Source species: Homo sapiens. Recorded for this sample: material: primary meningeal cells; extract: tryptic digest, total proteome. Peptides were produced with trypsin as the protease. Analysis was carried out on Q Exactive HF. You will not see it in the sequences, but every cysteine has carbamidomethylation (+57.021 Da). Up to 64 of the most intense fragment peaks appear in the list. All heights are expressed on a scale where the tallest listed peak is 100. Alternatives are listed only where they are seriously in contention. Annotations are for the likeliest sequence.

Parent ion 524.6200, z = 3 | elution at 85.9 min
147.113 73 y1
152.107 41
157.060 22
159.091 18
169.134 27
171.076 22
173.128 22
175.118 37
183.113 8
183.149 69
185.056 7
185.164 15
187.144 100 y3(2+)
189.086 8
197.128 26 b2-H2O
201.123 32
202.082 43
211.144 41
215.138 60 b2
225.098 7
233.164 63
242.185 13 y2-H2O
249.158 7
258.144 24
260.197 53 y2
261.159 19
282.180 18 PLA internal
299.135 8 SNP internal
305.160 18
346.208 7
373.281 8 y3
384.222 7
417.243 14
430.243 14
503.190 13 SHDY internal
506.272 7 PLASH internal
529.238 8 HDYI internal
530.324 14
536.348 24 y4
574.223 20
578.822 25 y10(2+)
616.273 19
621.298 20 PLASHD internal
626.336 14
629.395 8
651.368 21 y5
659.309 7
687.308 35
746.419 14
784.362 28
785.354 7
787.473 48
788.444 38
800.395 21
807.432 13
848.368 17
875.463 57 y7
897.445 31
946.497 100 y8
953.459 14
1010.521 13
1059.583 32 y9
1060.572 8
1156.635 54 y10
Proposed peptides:
* LTSNPLASHDYILK, probability 0.99
Monoisotopic mass: 1570.8355 Da
Share of listed intensity explained: 43%
Bond coverage: 10 of 13
Protein: Endoplasmic reticulum-Golgi intermediate compartment protein 1 (ERGIC1, Q969X5)
Species: Homo sapiens
Order not fixed by the main ion series: L1-T2, S3-N4, S8-H9